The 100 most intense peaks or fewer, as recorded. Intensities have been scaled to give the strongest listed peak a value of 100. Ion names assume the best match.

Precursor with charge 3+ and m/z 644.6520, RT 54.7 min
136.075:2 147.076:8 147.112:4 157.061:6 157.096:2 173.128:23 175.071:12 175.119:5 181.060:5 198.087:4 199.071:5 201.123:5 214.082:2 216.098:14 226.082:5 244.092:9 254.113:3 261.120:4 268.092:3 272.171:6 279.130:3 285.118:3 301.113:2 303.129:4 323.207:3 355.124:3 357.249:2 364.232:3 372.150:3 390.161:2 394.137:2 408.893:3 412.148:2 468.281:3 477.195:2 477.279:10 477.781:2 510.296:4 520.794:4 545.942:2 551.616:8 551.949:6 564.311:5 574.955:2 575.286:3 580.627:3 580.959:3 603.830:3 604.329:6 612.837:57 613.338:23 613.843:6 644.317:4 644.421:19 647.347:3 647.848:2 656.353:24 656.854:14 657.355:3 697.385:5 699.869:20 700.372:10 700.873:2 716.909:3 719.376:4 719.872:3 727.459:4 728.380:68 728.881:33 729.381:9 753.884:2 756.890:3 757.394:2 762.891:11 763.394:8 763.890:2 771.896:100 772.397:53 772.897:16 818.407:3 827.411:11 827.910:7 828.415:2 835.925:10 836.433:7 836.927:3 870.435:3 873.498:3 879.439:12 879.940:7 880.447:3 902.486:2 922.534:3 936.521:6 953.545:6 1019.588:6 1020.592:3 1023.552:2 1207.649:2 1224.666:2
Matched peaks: y1 +R at 175.119, y2 +P at 272.171, y6 at 727.459, y6^2 at 364.232, y8 +PE at 953.545, y8^2 at 477.279, y9^2 +S at 520.794, y10^2 +S at 564.311, y11 +P at 1224.666, y11^2 at 612.837, y12^2 +S at 656.353, y13^2 +S at 699.869, y14^2 +G at 728.380, y15^2 +S at 771.896, y16^2 +Q at 835.925, y17^2 +S at 879.439, b2 +SS at 175.071, b4 +SQ at 390.161, b5 +S at 477.195, y8-17 at 936.521, y9-17 at 1023.552, y11-17 at 1207.649, y11-18^2 at 603.830, y11-17^2 at 604.329, y12-18^2 at 647.347, y14-18^2 at 719.376, y15-18^2 at 762.891, y16-17^2 at 827.411, y17-18^2 at 870.435, b2-18 at 157.061, b3-18 at 244.092, b4-18 at 372.150, a2 at 147.076, int. SQ-18 at 198.087, int. SQ at 216.098, int. SSQ-18 at 285.118, int. SSQ at 303.129, y8^2 13C at 477.781, y11^2 13C at 613.338, y11^2 13C2 at 613.843, y12-18^2 13C at 647.848, y12^2 13C at 656.854, y12^2 13C2 at 657.355, y13^2 13C at 700.372, y13^2 13C2 at 700.873, y14-18^2 13C at 719.872, y14^2 13C at 728.881, y14^2 13C2 at 729.381, y15-18^2 13C at 763.394, y15-18^2 13C2 at 763.890, y15^2 13C at 772.397, y15^2 13C2 at 772.897, y16-17^2 13C at 827.910, y16-17^2 13C2 at 828.415, y16^2 13C at 836.433, y17^2 13C at 879.940, y17^2 13C2 at 880.447
Best hit: SSSQSGSSPSSPESVLRPR [near certain, 99%]
Elemental formula: C77H130N26O32
Monoisotopic mass: 1930.9344 Da
Intensity explained: 79%
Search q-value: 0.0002
Observed mass: 1930.934 Da
Residues whose order the peaks leave open: P12-E13, S14-R17

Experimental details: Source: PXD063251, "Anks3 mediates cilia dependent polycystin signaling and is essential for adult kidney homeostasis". The sample analysed here came from Mus musculus. Recorded for this sample: strain: Pkd1 flox/flox; Pax8rtTA; TetOCre; material: primary kidney cell culture; extract: anti-Anks3 immunoprecipitate, 75 kDa gel band. For digestion, trypsin was used. These spectra were measured on Q Exactive Plus.